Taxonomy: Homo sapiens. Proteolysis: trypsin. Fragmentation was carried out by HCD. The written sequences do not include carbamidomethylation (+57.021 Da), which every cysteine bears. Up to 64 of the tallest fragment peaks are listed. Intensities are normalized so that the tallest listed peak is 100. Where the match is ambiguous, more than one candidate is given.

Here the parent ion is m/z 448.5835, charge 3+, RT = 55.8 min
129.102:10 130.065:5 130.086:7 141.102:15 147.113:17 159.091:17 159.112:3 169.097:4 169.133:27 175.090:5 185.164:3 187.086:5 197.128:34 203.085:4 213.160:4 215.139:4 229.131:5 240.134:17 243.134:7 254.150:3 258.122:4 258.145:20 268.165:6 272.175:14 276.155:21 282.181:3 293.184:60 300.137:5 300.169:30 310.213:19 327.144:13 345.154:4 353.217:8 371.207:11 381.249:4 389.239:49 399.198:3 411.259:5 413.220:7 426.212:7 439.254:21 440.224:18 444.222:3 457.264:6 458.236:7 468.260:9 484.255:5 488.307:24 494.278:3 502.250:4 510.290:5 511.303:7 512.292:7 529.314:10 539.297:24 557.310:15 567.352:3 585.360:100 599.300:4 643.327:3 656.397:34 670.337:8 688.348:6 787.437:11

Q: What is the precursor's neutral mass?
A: Using (m/z − 1.00728) × 3, the mass is 1342.729 Da.

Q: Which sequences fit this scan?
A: LWASVMAPVLEK (prob. 99%)

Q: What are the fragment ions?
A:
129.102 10 y1-H2O
130.065 5 none
130.086 7 y1-NH3
141.102 15 internal AP-CO
147.113 17 y1
159.091 17 Imm-W
159.112 3 none
169.097 4 internal AP
169.133 27 internal PV-CO
175.090 5 internal MA-CO
185.164 3 internal VL-CO
187.086 5 none
197.128 34 internal PV
203.085 4 internal MA
213.160 4 internal VL
215.139 4 internal LE-CO
229.131 5 none
240.134 17 none
243.134 7 internal LE
254.150 3 none
258.122 4 internal WA
258.145 20 y2-H2O
268.165 6 internal APV
272.175 14 a2
276.155 21 y2
282.181 3 none
293.184 60 y5²⁺
300.137 5 internal MAP
300.169 30 b2
310.213 19 internal PVL
327.144 13 internal WAS-H2O
345.154 4 internal WAS
353.217 8 none
371.207 11 b3
381.249 4 internal APVL
389.239 49 y3
399.198 3 none
411.259 5 none
413.220 7 none
426.212 7 none
439.254 21 internal PVLE
440.224 18 b4-H2O
444.222 3 internal WASV
457.264 6 none
458.236 7 b4
468.260 9 none
484.255 5 none
488.307 24 y4
494.278 3 none
502.250 4 none
510.290 5 none
511.303 7 none
512.292 7 none
529.314 10 a5
539.297 24 b5-H2O
557.310 15 b5
567.352 3 y5-H2O
585.360 100 y5
599.300 4 none
643.327 3 none
656.397 34 y6
670.337 8 b6-H2O
688.348 6 b6
787.437 11 y7